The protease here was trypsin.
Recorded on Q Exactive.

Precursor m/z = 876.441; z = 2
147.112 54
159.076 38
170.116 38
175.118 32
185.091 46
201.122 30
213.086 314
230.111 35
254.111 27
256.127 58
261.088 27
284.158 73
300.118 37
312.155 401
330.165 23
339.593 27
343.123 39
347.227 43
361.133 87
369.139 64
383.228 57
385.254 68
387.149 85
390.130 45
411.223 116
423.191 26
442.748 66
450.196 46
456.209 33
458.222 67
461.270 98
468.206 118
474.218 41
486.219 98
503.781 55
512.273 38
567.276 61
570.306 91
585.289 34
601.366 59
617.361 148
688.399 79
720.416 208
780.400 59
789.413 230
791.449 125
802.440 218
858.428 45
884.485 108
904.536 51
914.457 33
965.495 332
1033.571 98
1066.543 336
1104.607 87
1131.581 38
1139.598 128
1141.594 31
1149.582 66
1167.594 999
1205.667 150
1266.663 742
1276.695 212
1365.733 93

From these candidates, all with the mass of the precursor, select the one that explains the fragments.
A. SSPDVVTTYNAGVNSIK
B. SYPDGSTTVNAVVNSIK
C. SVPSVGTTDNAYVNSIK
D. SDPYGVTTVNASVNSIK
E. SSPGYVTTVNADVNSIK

A.

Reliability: 99%
Ions assigned: {"147.112": "y1", "185.091": "SP internal", "201.122": "VT internal", "213.086": "PD internal", "254.111": "b3-H2O", "300.118": "SPD internal", "312.155": "PDV internal", "347.227": "y3", "369.139": "b4-H2O", "387.149": "b4", "411.223": "PDVV internal", "450.196": "TYNA internal", "458.222": "a5", "461.270": "y4", "468.206": "b5-H2O", "486.219": "b5", "512.273": "PDVVT internal", "567.276": "b6-H2O", "585.289": "b6", "617.361": "y6", "688.399": "y7", "780.400": "y15-H2O++", "789.413": "y15++", "802.440": "y8", "965.495": "y9", "1066.543": "y10", "1149.582": "y11-H2O", "1167.594": "y11", "1266.663": "y12", "1365.733": "y13"}
Further peaks fit a co-eluting peptide: SASDIATAELAPTHPIR (2+), giving b2 159.076, y1 175.118, b4 361.133, y3 385.254, b5 474.218, y6 720.416, y7 791.449, y8 904.536, y9 1033.571, y10 1104.607, y11 1205.667, y12 1276.695